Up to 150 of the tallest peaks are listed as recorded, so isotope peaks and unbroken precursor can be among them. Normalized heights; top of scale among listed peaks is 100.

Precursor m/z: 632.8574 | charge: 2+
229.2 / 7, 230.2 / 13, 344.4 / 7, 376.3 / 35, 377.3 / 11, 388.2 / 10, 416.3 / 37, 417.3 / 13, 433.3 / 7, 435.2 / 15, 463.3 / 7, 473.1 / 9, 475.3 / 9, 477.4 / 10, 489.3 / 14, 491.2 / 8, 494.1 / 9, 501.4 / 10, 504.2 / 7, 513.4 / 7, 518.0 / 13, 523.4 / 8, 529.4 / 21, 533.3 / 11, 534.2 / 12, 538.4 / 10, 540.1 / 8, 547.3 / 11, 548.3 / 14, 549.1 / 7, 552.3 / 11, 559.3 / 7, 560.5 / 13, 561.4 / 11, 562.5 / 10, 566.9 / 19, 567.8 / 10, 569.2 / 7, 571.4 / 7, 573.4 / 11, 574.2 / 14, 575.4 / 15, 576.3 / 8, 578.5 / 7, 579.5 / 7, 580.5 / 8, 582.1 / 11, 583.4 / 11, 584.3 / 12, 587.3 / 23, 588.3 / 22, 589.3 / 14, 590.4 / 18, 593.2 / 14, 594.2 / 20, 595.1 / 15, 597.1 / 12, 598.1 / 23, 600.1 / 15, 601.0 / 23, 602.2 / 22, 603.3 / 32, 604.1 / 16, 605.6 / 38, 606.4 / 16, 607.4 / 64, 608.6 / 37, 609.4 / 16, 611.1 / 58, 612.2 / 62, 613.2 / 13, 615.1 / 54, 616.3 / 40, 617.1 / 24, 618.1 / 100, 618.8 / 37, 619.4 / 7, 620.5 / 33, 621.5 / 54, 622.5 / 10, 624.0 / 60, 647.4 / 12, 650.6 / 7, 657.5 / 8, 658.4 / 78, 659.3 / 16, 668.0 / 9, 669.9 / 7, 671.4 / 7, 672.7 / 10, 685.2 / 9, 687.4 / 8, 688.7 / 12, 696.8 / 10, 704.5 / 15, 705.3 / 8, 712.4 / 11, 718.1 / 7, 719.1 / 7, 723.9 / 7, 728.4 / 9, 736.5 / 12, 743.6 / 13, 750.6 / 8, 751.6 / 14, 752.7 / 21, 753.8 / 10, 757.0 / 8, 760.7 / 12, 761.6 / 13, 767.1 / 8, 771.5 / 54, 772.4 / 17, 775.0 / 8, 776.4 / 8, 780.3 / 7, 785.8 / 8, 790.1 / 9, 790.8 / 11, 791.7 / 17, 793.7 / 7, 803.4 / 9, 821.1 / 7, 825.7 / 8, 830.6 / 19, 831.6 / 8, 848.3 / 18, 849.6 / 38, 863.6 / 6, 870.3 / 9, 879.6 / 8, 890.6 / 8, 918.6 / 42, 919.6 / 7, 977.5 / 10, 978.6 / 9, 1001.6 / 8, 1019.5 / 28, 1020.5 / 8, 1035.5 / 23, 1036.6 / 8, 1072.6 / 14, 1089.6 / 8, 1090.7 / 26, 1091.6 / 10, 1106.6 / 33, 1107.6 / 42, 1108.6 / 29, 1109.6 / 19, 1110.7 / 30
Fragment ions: 607.4 is y5+, 736.5 is y6+ +E, 849.6 is y7+ +L, 978.6 is y8+ +E, 416.3 is b2+ +[+229.1629]-GE, 529.4 is b3+ +L, 658.4 is b4+ +E, 771.5 is b5+ +I, 918.6 is b6+ +F, 1019.5 is b7+ +T, 1090.7 is b8+ +A, 229.2 is y2-NH3+, 1001.6 is b7-H2O+, 1072.6 is b8-H2O+, 388.2 is a2+, 501.4 is a3+, 890.6 is a6+, 624.0 is parent-H2O++, 417.3 is b2+ 13C, 659.3 is b4+ 13C, 772.4 is b5+ 13C, 919.6 is b6+ 13C, 1020.5 is b7+ 13C, 1091.6 is b8+ 13C
Top candidate: [+229.1629]-GELEIFTAR (0.99)
Modified residues: a TMT 6/10/11-plex tag on the N-terminus
Theoretical neutral mass: 1263.7026 Da
Error: -1.9 ppm
Cleavages seen: 8 of 8
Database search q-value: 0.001
Protein match: Glycoprotein hormone alpha-2 (Gpha2, Q925Q5)
Taxon: Mus musculus

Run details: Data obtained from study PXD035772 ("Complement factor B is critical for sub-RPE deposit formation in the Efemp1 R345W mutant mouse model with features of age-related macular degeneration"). Species: Mus musculus. Enzyme: trypsin. Instrument: Orbitrap Fusion Lumos; fragmentation: CID. The fragment scans are low resolution (about ±0.5 m/z).